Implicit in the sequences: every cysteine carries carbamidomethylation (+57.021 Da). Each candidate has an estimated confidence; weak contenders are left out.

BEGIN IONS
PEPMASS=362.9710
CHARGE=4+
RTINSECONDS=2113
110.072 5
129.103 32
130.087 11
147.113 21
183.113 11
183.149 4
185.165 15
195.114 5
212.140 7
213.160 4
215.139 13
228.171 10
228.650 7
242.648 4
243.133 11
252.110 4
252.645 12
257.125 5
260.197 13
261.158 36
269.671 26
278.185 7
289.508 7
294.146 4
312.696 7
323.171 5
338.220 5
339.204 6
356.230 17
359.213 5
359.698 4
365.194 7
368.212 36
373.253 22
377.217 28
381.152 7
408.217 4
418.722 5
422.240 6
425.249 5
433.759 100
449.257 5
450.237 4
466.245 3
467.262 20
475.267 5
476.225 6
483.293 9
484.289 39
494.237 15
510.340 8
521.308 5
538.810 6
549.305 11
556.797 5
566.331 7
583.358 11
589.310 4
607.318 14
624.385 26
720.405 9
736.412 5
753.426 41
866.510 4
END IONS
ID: KVQQVIENHILK, very high, 99%
Modifications: none; Calculated mass: 1447.8511 Da; Mass error: +2.6 ppm; Intensity explained: 70%; Cleavages seen: 9 of 11; Source protein: DNA-binding protein RFXANK (RFXANK, O14593); Location: 237-248; Observed mass: 1447.855 Da; Residues whose order the peaks leave open: K1-V2, H9-I10
Peak annotations:
- 147.113: y(1)
- 260.197: y(2)
- 510.340: y(4)
- 624.385: y(5)
- 312.696: y(5)++
- 753.426: y(6)
- 377.217: y(6)++
- 866.510: y(7)
- 433.759: y(7)++
- 289.508: y(7)+++
- 483.293: y(8)++
- 228.171: b(2)
- 356.230: b(3)
- 484.289: b(4)
- 242.648: b(4)++
- 583.358: b(5)
- 129.103: y(1)-H2O
- 130.087: y(1)-NH3
- 368.212: y(6)-H2O++
- 425.249: y(7)-NH3++
- 538.810: y(9)-NH3++
- 338.220: b(3)-H2O
- 339.204: b(3)-NH3
- 467.262: b(4)-NH3
- 566.331: b(5)-NH3
- 185.165: internal VI-CO
- 213.160: internal VI
- 215.139: internal IE-CO
- 243.133: internal IE
- 252.110: internal NH
- 257.125: internal QQ
- 365.194: internal NHI
- 381.152: internal ENH
- 494.237: internal IENH
- 110.072: H immonium

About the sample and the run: The origin of the sample is Homo sapiens. Digestion was done with trypsin. The experiment used HCD for fragmentation.